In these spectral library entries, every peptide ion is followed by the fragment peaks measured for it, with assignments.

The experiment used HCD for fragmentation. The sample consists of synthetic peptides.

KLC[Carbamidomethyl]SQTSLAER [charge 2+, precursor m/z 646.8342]
129.1023 100
131.1179 4
133.0431 6 C(cam) immonium
158.0923 3 y(1)-NH3
175.1189 32 y(1)
197.1648 20
214.1913 5 a(2)
220.0751 3 C[Carbamidomethyl]S-CO internal
224.1757 11 b(2)-H2O
225.1591 6 b(2)-NH3
227.0839 3
242.1861 11 b(2)
244.1111 7
248.0697 5 C[Carbamidomethyl]S internal
274.1217 5 LC[Carbamidomethyl] internal
276.1702 3
287.1347 3 y(2)-NH3
293.1970 10
304.1612 4 y(2)
358.1181 3 C[Carbamidomethyl]SQ-H2O internal
358.1723 5 y(3)-NH3
374.2214 3 a(3)
375.1978 10 y(3)
376.1286 4 C[Carbamidomethyl]SQ internal
385.1888 3 b(3)-NH3
402.2166 5 b(3)
488.2823 7 y(4)
575.3147 17 y(5)
638.3245 5 p-NH3^2
676.3622 26 y(6)
787.3940 6 y(7)-NH3
804.4209 15 y(7)
873.4438 4 y(8)-H2O
891.4530 45 y(8)
960.4714 3
1033.4728 5 y(9)-H2O
1034.4633 6 y(9)-NH3
1051.4838 77 y(9)
1164.5684 38 y(10)
1174.5538 3
P(correct): 99%

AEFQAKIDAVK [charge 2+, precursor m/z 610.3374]
120.0808 59 F immonium
129.1023 38 y(1)-H2O
130.0863 36 y(1)-NH3
147.1128 73 y(1)
155.0816 12
165.1023 22
173.0920 58 a(2)
201.0868 85 b(2)
246.1810 16 y(2)
259.1072 11
276.1339 45 FQ internal
317.2180 34 y(3)
348.1545 19 b(3)
365.1803 11
427.7578 16 y(8)-H2O^2
428.2513 35 y(8)-NH3^2
432.2443 22 y(4)
436.7639 10 y(8)^2
476.2130 13 b(4)
492.7791 18
499.2813 11
510.2975 100 y(9)^2
527.3192 17 y(5)-H2O
545.3292 31 y(5)
547.2499 17 b(5)
565.8128 17 y(10)-H2O^2
574.8177 17 y(10)^2
598.3556 21
663.3452 17
673.4238 37 y(6)
703.3779 10
744.4608 94 y(7)
774.4139 14
788.4292 10 b(7)
855.4946 21 y(8)-NH3
872.5181 36 y(8)
873.4984 20
903.4575 21 b(8)
974.4944 26 b(9)
1019.5883 42 y(9)
P(correct): 99%

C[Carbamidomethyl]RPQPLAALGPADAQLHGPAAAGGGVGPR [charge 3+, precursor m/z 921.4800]
110.0714 25 H immonium
195.0881 8 HG internal
284.1255 6 PAD internal
300.1120 7 b(2)-NH3
312.1651 6 y(3)-NH3
317.1375 9 b(2)
341.1438 8 GPAD internal
542.2436 6 b(4)
552.2888 37 y(13)^2
599.3237 7 y(7)
670.3624 12 y(8)
674.3446 6 b(13)^2
708.3765 11 y(16)^2
709.8664 8 b(14)^2
741.3951 8 y(9)
773.8986 6 b(15)^2
774.3926 7
823.4332 7 b(7)
877.4608 7
878.4419 7 y(20)^2
884.9741 7
894.4625 15 b(8)
898.9632 13 b(17)^2
909.4888 56 y(11)
915.4814 7 p-H2O^3
927.4755 16 b(18)^2
966.5119 100 y(12)
979.5402 6
1007.5475 22 b(9)
1064.5642 20 b(10)
1103.5695 40 y(13)
1111.0858 6
1216.6620 10 y(14)
1217.6359 7 b(26)^2
1347.6838 20 b(13)
1348.6650 10
1418.7198 7 b(14)
1546.7683 10 b(15)
1631.8766 13 a(16)
1659.8652 16 b(16)
P(correct): 99%